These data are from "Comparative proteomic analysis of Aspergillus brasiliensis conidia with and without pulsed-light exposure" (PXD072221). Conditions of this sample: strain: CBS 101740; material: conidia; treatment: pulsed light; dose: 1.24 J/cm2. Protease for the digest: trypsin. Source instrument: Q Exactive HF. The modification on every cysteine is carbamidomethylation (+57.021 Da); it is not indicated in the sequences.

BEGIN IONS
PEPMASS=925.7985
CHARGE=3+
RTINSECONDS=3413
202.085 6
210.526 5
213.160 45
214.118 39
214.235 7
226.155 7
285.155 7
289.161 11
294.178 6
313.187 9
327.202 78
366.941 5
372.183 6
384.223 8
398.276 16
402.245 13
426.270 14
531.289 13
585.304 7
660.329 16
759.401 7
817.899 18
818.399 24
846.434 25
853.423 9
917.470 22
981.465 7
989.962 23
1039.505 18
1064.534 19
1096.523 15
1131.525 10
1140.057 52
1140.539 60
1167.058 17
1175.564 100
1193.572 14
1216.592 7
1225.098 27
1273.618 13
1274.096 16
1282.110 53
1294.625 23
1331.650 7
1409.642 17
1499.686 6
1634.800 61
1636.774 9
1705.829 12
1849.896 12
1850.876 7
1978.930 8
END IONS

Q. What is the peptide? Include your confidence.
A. IVNVASNVEGSAPKDTEFASVEELNR, probability 0.99

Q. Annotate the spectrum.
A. 289.161 -> y2 | 402.245 -> y3 | 531.289 -> y4 | 660.329 -> y5 | 759.401 -> y6 | 846.434 -> y7 | 917.470 -> y8 | 1064.534 -> y9 | 1193.572 -> y10 | 1294.625 -> y11 | 1409.642 -> y12 | 1634.800 -> y14 | 817.899 -> y14^2 | 1705.829 -> y15 | 853.423 -> y15^2 | 1849.896 -> y17 | 1978.930 -> y18 | 989.962 -> y18^2 | 1039.505 -> y19^2 | 1096.523 -> y20^2 | 1140.057 -> y21^2 | 1175.564 -> y22^2 | 1225.098 -> y23^2 | 1282.110 -> y24^2 | 1331.650 -> y25^2 | 213.160 -> b2 | 327.202 -> b3 | 426.270 -> b4 | 981.465 -> y18-NH3^2 | 1131.525 -> y21-NH3^2 | 1167.058 -> y22-NH3^2 | 1216.592 -> y23-NH3^2 | 1273.618 -> y24-NH3^2 | 398.276 -> a4 | 214.118 -> internal VN | 226.155 -> internal PK | 285.155 -> internal NVA | 313.187 -> internal VNV | 384.223 -> internal VNVA | 818.399 -> y14^2 isotope

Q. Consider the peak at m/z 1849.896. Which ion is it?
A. Assignment for m/z 1849.896: y17, i.e. the last 17 residues (GSAPKDTEFASVEELNR), charge 1+.

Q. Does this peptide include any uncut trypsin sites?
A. 1 altogether: after K14.